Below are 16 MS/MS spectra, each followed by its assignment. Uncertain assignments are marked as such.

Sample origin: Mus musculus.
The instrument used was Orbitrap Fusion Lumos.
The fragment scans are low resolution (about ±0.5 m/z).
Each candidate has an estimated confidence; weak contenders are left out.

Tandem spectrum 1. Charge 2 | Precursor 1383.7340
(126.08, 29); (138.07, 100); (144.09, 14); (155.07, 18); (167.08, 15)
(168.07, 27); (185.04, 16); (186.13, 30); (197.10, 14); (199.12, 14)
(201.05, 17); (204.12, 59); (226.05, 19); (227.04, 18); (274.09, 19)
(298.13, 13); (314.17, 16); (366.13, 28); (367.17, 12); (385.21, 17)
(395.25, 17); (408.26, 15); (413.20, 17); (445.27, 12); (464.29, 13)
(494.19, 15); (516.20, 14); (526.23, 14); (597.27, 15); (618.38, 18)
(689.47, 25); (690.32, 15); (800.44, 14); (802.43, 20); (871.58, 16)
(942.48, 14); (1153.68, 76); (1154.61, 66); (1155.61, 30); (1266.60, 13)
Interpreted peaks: nothing assigned
Top candidate: no reliable match

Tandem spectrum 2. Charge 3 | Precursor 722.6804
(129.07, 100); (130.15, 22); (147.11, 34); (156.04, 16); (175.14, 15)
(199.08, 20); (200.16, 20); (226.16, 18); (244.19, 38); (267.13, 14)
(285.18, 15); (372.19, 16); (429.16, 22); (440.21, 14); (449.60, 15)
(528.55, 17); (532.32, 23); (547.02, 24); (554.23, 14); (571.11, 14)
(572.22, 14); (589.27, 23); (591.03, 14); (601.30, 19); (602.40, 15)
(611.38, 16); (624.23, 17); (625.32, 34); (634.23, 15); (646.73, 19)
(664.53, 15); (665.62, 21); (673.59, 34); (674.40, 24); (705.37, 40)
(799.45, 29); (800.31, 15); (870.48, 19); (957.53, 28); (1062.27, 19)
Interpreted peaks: nothing assigned
Top candidate: none found

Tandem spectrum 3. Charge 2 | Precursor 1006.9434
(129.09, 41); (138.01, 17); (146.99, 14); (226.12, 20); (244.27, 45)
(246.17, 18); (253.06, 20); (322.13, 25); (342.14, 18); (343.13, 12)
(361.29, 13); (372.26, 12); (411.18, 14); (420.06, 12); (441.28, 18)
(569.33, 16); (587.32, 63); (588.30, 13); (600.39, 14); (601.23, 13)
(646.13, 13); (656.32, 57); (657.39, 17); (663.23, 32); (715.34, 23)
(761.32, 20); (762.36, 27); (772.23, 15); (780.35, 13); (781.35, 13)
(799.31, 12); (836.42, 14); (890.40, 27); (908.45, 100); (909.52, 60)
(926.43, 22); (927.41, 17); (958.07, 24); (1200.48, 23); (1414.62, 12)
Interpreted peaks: 146.99 y1 +K | 244.27 y2 +P | 372.26 y3 +K | 600.39 b5 | 226.12 y2-H2O | 1414.62 b13-H3PO4 | 129.09 a1 | 715.34 b6 or y6 | 772.23 y13^2 or b14-H3PO4^2 | 1200.48 b11-H3PO4 or y11-H3PO4 | 958.07 parent-H3PO4^2
Top candidate: REGKEDEAS(ph)TDVDEKPK
Confidence: 0.55
Alternatives: REGKEDEAST(ph)DVDEKPK, probability 0.45
Same sequence; the site is what is uncertain.
Protein's organism: Mus musculus

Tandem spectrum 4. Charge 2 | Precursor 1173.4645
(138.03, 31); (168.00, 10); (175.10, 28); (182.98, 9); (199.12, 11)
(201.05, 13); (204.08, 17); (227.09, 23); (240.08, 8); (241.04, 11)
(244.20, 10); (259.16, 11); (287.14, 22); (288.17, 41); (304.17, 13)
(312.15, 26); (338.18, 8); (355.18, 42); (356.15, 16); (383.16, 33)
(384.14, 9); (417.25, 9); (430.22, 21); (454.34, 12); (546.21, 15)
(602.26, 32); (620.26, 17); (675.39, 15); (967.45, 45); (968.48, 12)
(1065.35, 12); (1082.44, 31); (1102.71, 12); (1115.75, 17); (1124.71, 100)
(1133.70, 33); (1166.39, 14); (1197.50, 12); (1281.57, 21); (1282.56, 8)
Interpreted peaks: 175.10 y1 +R | 288.17 y2 +I | 417.25 y3 +E | 546.21 y4 +E | 675.39 y5 +E | 967.45 y7 +YE | 1082.44 y8 +D | 1197.50 y9 +D | 304.17 b2 +FR | 620.26 b6 | 1065.35 y8-NH3 | 287.14 b2-NH3 | 430.22 b4-H2O | 602.26 b6-H2O | 1166.39 b11-H3PO4 | 1281.57 b12-H3PO4 | 1124.71 parent-H3PO4^2 | 968.48 y7 isotope | 1282.56 b12-H3PO4 isotope
Top candidate: FRGSGDT(ph)SNFDDYEEEEIR
Confidence: 0.35
Alternatives: FRGSGDTS(ph)NFDDYEEEEIR, probability 0.35; FRGS(ph)GDTSNFDDYEEEEIR, probability 0.30
Same sequence; the site is what is uncertain.
Protein's organism: Mus musculus

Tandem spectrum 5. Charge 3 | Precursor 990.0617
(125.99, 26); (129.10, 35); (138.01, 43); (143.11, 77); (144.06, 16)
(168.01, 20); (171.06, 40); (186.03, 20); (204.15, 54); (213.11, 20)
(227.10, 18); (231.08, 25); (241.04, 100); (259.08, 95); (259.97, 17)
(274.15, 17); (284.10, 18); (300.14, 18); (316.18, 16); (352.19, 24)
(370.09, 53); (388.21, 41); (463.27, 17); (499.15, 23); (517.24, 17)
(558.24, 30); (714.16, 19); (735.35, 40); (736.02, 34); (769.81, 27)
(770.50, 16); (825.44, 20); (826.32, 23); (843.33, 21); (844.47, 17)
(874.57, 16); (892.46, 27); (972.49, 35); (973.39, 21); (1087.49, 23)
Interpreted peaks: nothing assigned
Top candidate: none found

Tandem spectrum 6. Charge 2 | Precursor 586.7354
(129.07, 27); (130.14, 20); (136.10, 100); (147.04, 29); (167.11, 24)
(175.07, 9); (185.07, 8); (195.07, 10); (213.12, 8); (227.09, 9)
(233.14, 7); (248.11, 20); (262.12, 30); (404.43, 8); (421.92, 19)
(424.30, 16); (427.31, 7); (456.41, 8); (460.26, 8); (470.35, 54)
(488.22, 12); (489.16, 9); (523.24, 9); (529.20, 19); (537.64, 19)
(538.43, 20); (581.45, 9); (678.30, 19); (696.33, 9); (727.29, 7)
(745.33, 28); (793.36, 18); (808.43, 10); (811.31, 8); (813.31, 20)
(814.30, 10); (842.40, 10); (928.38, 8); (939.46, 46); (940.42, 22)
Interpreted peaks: 147.04 y1 +K | 262.12 y2 +D | 745.33 y6 | 842.40 y7 +P | 421.92 y7^2 | 129.07 y1-H2O | 727.29 y6-H2O | 233.14 b2-H3PO4 | 427.31 b4-H3PO4 | 813.31 b7-H3PO4 | 928.38 b8-H3PO4 | 456.41 y8-H3PO4^2 or b7^2 | 537.64 parent-H3PO4^2 | 814.30 b7-H3PO4 isotope
Top candidate: YS(ph)PPRDDDK
Confidence: 0.99
Monoisotopic mass: 1171.4547 Da
Protein's organism: Mus musculus
Stretches of unproven order: Y1-S2, P4-D7

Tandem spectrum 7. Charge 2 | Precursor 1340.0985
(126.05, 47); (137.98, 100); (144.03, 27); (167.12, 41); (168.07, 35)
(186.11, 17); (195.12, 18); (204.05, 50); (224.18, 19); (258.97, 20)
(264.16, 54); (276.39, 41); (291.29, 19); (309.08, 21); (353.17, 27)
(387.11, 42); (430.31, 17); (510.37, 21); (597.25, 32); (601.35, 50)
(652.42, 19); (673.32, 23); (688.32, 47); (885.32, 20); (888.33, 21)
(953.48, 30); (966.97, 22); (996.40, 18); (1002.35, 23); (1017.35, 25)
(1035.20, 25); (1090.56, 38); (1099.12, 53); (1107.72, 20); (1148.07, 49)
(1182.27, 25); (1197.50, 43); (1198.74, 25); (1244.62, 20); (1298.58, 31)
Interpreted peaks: nothing assigned
Top candidate: unknown

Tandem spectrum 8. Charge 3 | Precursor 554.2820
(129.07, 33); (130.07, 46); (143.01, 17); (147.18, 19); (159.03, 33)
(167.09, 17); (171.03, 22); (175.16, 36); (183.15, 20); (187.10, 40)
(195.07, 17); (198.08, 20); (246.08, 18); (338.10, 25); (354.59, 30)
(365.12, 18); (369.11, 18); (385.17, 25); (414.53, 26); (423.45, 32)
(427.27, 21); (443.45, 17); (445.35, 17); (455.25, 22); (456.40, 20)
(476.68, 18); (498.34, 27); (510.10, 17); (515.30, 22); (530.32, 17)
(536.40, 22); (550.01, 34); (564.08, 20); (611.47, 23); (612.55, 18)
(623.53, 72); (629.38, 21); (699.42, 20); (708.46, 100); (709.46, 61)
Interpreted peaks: nothing assigned
Top candidate: no confident match

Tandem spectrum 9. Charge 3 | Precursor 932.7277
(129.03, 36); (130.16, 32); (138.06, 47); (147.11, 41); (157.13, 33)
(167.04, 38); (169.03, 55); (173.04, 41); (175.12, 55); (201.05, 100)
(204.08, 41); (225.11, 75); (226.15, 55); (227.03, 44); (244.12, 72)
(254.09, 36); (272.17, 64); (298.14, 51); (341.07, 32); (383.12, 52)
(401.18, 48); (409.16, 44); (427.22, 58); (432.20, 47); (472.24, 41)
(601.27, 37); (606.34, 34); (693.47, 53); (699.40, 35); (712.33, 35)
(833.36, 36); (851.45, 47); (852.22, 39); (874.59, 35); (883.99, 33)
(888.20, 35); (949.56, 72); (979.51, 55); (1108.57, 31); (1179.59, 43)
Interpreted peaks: 147.11 y1 +K | 606.34 y6 | 693.47 y7 +S | 851.45 y9 +SA | 979.51 y11 +GA | 1108.57 y12 +E | 1179.59 y13 +A | 201.05 b2 +EA | 272.17 b3 +A | 401.18 b4 +E | 472.24 b5 +A | 601.27 b6 +E | 173.04 a2 | 244.12 y2 or a3
Top candidate: EAAEAEPAEPSS(ph)PAAEAEGASASSTSSPK
Confidence: 0.75
Alternatives: EAAEAEPAEPS(ph)SPAAEAEGASASSTSSPK, probability 0.20
Same sequence; the site is what is uncertain.
Protein's organism: Mus musculus

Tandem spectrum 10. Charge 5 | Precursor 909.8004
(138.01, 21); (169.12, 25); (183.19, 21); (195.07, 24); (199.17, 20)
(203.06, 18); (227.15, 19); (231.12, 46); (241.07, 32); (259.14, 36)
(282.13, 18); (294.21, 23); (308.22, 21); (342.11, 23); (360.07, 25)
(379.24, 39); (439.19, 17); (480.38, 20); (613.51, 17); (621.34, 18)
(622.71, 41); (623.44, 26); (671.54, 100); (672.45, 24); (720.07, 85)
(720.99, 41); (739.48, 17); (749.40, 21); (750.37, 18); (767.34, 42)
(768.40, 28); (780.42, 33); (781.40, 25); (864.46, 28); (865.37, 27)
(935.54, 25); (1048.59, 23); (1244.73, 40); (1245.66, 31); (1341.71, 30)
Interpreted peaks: nothing assigned
Top candidate: none found

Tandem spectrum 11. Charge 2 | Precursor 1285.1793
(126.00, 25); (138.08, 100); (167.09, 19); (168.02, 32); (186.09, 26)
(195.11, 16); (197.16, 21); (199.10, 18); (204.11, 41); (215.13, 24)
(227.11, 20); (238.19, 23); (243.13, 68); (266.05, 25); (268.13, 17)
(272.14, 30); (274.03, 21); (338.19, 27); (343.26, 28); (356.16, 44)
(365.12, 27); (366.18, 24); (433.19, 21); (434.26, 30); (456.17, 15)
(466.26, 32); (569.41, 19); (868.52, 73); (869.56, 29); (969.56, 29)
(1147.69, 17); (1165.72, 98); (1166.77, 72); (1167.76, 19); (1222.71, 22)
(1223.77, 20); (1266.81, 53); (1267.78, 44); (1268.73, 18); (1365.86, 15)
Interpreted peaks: 272.14 y2 +PR | 343.26 y3 +A | 456.17 y4 +I | 569.41 y5 +L | 868.52 y8 +PTT | 969.56 y9 +T | 1165.72 y11 +PV | 1266.81 y12 +T | 1365.86 y13 +V | 243.13 b2 +EL | 356.16 b3 +I | 1147.69 y11-H2O | 338.19 b3-H2O | 215.13 a2 | 1166.77 y11 isotope | 1267.78 y12 isotope
Top candidate: ELILSSEPS(ph)PAVTPVTPTTLIAPR
Confidence: 0.75
Alternatives: ELILSS(ph)EPSPAVTPVTPTTLIAPR, probability 0.10; ELILS(ph)SEPSPAVTPVTPTTLIAPR, probability 0.10
Same sequence; the site is what is uncertain.
Protein's organism: Mus musculus

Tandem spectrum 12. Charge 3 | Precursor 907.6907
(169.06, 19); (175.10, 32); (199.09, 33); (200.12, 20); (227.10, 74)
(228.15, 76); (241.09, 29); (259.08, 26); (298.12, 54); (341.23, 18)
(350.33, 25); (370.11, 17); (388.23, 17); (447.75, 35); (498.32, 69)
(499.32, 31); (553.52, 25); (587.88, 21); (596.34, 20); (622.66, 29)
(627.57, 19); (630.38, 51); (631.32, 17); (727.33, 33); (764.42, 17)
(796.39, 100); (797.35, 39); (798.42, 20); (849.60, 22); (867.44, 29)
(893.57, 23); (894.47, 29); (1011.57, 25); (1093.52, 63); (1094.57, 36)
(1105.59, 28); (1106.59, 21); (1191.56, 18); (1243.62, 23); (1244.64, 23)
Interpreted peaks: nothing assigned
Top candidate: not identified

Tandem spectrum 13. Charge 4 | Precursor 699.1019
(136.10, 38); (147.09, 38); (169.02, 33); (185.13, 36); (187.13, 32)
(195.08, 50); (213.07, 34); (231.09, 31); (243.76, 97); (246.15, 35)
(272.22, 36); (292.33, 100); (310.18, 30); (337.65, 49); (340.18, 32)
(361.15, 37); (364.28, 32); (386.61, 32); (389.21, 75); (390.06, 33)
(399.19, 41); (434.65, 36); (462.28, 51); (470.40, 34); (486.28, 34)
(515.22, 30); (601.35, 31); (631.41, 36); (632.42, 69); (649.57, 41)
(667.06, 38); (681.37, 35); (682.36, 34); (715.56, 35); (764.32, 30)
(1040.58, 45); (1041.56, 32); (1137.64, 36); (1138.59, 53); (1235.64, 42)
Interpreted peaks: nothing assigned
Top candidate: unidentified

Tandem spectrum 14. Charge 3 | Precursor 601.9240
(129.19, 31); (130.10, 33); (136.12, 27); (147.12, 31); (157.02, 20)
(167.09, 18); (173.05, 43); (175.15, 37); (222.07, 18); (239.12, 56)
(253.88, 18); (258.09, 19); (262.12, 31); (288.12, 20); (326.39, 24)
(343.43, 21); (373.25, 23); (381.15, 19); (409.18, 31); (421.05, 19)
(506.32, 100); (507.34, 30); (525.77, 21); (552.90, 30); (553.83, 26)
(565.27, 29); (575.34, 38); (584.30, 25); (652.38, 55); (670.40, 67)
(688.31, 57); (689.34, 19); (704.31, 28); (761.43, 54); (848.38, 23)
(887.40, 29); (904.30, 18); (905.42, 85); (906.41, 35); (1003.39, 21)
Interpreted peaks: 175.15 y1 +R | 262.12 y2 +S | 409.18 y3 +F | 506.32 y4 +P | 253.88 y4^2 | 1003.39 y9 | 239.12 b2 +TH | 258.09 b5^2 +STS | 688.31 b7 +SS | 575.34 y5-H3PO4 | 288.12 y5-H3PO4^2 | 704.31 y6-H3PO4 | 761.43 y7-H3PO4 | 381.15 y7-H3PO4^2 | 848.38 y8-H3PO4 | 222.07 b2-NH3 | 584.30 b6-NH3 | 507.34 y4 isotope
Top candidate: THSTSSSIGSGES(ph)PFSR
Confidence: 0.99
Monoisotopic mass: 1802.7472 Da
Protein's organism: Mus musculus
Stretches of unproven order: T1-H2, S3-S5, G9-S13

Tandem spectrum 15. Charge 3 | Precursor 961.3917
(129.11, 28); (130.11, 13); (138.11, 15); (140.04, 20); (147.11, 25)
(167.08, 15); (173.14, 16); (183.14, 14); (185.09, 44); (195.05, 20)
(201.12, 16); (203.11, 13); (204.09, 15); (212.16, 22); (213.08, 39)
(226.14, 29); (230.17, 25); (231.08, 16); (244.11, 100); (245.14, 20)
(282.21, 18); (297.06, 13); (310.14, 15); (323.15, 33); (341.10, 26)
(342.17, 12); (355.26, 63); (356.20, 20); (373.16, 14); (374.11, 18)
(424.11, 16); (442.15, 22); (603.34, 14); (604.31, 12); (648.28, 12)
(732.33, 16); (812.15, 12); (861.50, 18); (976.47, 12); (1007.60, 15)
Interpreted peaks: nothing assigned
Top candidate: no confident match

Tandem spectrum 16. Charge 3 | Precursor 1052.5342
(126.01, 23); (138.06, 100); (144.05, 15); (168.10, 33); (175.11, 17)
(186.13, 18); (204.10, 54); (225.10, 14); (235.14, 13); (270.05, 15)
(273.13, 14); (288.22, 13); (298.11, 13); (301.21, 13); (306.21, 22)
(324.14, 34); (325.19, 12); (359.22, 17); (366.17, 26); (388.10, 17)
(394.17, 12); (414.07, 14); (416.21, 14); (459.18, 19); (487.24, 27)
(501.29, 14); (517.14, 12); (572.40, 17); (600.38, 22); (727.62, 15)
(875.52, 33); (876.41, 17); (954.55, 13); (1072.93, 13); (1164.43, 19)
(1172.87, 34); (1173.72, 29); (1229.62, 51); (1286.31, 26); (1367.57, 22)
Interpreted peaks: nothing assigned
Top candidate: no confident match